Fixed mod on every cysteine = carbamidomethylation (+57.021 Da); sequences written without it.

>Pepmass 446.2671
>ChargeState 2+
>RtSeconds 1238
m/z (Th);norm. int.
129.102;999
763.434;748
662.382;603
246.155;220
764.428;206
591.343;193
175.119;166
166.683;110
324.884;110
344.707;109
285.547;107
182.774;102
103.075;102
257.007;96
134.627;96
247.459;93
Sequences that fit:
1. KTATITTR, 0.99
Modified residues: none | Share of listed intensity explained: 42% | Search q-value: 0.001 | Species: Homo sapiens | Order taken from the database: T4-T7
Assigned peaks: 175.119 y1; 591.343 y5; 662.382 y6; 763.434 y7

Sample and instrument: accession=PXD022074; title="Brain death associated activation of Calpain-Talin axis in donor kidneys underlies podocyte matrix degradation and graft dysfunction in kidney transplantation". The biological source of the sample is Homo sapiens. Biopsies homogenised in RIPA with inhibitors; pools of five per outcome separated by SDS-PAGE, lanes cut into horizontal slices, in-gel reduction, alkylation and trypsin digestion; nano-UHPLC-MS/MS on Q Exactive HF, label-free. Proteolysis was carried out with trypsin. MS used: Q Exactive HF.